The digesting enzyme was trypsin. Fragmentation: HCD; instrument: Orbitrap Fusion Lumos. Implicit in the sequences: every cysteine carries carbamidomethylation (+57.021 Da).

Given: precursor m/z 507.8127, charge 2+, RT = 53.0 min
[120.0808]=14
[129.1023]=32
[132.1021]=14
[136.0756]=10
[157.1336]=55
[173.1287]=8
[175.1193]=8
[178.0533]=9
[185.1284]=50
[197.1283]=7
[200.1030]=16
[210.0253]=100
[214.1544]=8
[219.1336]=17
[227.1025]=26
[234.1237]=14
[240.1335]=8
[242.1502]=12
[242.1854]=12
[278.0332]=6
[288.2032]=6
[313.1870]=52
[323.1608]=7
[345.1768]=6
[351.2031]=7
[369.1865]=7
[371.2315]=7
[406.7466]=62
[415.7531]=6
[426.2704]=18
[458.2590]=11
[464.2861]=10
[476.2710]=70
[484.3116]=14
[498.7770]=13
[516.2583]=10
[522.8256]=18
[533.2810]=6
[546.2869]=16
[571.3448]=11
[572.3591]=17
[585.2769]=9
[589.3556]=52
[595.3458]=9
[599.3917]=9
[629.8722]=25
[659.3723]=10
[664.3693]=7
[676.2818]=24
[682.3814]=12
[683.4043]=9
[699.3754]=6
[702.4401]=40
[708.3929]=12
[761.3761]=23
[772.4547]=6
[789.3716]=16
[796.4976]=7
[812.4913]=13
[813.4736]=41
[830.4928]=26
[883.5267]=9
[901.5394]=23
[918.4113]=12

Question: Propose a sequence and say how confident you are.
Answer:
1. LAQLIKESL: 0.99

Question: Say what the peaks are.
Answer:
y1: 132.10
y2: 219.13
y4: 476.27
y5: 589.36
y6: 702.44
y7: 830.49
y7++: 415.75
y8: 901.54
b2: 185.13
b3: 313.19
b4: 426.27
b7: 796.50
b8: 883.53
y4-H2O: 458.26
y5-H2O: 571.34
y7-H2O: 812.49
y7-NH3: 813.47
y7-H2O++: 406.75
a2: 157.13
internal AQ: 200.10
internal QL-CO: 214.15
internal QL: 242.15
internal IK: 242.19
internal KES: 345.18
internal IKE: 371.23
internal LIKE: 484.31

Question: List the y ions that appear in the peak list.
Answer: y1, y2, y4, y5, y6, y7 and y8.

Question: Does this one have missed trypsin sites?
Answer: 1, namely after K6.